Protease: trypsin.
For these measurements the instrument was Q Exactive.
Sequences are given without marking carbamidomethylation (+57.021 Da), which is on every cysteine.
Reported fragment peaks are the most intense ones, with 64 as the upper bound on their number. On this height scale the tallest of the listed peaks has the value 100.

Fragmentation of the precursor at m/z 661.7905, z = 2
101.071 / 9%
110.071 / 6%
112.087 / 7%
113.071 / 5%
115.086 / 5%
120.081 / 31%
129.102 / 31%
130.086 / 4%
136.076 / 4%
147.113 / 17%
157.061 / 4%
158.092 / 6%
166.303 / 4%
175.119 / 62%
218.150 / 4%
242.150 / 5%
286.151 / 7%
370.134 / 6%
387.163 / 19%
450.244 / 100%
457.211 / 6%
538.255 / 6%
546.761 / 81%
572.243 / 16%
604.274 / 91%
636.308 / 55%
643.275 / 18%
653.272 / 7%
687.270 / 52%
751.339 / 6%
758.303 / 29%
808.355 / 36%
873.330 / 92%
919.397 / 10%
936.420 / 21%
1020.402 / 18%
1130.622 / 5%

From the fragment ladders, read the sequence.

Precursor: m/z 661.7905; charge: 2+; neutral mass: 1321.566 Da.

y ladder from the C-terminus, baseline water + proton = 19.018:
y1 175.119: +156.101 = R
y3 450.244: +275.125 = tentatively F + Q, or K + M(+15.99), order unknown
y(n) 636.308: +186.064 = tentatively W, or A + D, or E + G, order unknown
y(n) 751.339: +115.031 = D
y(n) 808.355: +57.016 = G
y(n) 936.420: +128.065 = Q
From the last y ion to the whole peptide (MH+): 386.15 = a stretch that the mass alone does not identify

From the N-terminus, the b series, with one proton (1.007) as its origin:
b(n) 387.163: +386.156 = a stretch that the mass alone does not identify
b(n) 572.243: +185.080 = tentatively A + N, or G + Q, order unknown
b(n) 687.270: +115.027 = D
b(n) 758.303: +71.033 = A
b(n) 873.330: +115.027 = D
b(n) 1020.402: +147.072 = F
Taking water and the last b ion from MH+ leaves 284.16 = tentatively Q + R, order unknown

Joining the ladders at b 1020.402 and y 175.119: 128.06 = Q

Sequence with mass gaps: [386.156 Da]QGDADFQR.

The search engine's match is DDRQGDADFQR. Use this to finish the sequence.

The gap of 386.156 is DDR, calculated 386.155.
The whole peptide comes to 1321.565 Da, against 1321.566 measured.

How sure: near certain
Labelled peaks: {"Imm-Q": 101.07, "Imm-R-NH3": 112.09, "Imm-F": 120.08, "y(1)-NH3": 158.09, "y(1)": 175.12, "y(2)-NH3": 286.15, "b(3)-NH3": 370.13, "b(3)": 387.16, "y(3)": 450.24, "DRQG internal": 457.21, "y(9)-NH3^2+": 538.26, "y(9)^2+": 546.76, "b(5)": 572.24, "y(10)^2+": 604.27, "y(5)": 636.31, "prec-NH3^2+": 653.27, "b(6)": 687.27, "y(6)": 751.34, "b(7)": 758.30, "y(7)": 808.36, "b(8)": 873.33, "y(8)-NH3": 919.40, "y(8)": 936.42, "b(9)": 1020.40}